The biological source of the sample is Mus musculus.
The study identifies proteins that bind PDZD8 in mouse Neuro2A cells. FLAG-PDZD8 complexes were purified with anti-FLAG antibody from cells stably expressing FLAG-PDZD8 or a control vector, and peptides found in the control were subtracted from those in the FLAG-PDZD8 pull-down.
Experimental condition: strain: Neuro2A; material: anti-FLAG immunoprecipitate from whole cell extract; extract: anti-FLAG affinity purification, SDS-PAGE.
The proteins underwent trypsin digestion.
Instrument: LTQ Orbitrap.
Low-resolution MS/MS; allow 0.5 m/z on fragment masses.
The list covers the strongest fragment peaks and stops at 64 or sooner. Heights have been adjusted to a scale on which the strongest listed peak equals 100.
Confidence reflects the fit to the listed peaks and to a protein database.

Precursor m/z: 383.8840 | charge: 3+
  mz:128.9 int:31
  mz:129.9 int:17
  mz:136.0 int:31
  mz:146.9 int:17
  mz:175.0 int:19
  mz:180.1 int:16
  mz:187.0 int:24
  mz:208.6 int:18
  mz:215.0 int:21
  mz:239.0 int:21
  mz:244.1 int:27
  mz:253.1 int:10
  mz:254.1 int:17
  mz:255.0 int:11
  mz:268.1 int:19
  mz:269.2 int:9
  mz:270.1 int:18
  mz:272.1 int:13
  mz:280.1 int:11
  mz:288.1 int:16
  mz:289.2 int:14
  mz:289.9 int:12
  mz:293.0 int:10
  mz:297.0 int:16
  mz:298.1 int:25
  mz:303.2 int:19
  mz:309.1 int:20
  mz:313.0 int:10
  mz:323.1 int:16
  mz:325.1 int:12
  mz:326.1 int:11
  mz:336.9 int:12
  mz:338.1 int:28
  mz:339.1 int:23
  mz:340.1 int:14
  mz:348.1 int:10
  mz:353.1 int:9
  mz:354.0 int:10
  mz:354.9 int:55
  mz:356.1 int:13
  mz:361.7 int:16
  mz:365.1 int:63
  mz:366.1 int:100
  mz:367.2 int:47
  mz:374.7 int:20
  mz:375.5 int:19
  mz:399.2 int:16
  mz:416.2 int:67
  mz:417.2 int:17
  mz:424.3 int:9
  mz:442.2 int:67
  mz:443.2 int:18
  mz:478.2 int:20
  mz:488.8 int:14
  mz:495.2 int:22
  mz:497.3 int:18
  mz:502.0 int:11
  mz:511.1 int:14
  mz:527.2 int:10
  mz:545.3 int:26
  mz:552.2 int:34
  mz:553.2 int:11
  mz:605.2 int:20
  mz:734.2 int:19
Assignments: 146.9 [y1 +K], 416.2 [y3 +LR], 545.3 [y4 +E], 354.9 [y5++ +Y], 497.3 [y7++ +RE], 313.0 [b2 +[Carbamidomethyl]-VR], 442.2 [b3 +E], 605.2 [b4 +Y], 734.2 [b5 +E], 128.9 [a1 or y1-H2O], 303.2 [y2 or b4++], 424.3 [b6++ or b3-H2O], 136.0 [Imm-Y], 417.2 [y3 M+1], 443.2 [b3 M+1]
Sequence: [Carbamidomethyl]-VREYELRK 90%
Formula: C50H84N16O15
Mass error: -0.0 ppm
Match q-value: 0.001
Protein match: Large ribosomal subunit protein uL5 (Rpl11, Q9CXW4)
Taxon: Mus musculus
Neutral mass: 1148.630 Da